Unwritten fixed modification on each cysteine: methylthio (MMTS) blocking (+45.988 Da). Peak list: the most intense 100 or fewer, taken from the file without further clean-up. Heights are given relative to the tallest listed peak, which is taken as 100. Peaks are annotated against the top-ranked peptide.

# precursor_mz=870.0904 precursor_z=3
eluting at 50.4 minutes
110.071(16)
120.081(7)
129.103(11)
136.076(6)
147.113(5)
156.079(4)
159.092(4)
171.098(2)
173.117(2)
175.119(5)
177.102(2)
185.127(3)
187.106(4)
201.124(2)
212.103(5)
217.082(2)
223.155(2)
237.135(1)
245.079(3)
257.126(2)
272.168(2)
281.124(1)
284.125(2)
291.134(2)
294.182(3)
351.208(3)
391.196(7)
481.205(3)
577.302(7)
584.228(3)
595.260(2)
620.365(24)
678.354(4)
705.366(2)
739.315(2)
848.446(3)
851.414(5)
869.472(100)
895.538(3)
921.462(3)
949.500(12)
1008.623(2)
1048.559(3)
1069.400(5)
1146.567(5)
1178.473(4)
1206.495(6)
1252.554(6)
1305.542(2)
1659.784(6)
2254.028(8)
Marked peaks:
147.113 y1 +K
294.182 y2 +F
351.208 y3 +G
577.302 y5 +PE
678.354 y6 +T
848.446 y8 +AV
1048.559 y10 +VT
949.500 b8
1659.784 b14
129.103 y1-18
120.081 b2-18^2
284.125 PEG internal
110.071 immonium H
Sequence: QKRDAVHNPICDHVTAVTPEGFK [90%]
Molecular formula: C112H178N34O34S2
Precursor error: -7.4 ppm
Intensity explained: 25%
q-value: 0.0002
Precursor neutral mass: 2607.249 Da
Residues whose order the peaks leave open: Q1-N8, P9-H13, A16-V17, P19-E20

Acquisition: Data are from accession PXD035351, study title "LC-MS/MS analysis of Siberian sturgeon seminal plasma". The sample under study is from Acipenser baerii. Seminal plasma by double centrifugation, 3 kDa concentration; TCEP reduction, MMTS alkylation, trypsin digestion, HLB desalting; Evosep One with C18 column, Orbitrap Exploris 480 DDA HCD, four MS1 ranges (350-600, 600-800, 800-1400, 350-1400 m/z). Recorded for this sample: material: seminal plasma; treatment: LH-RH injection. Proteins were proteolysed with trypsin. The measurements were made on Orbitrap Exploris 480.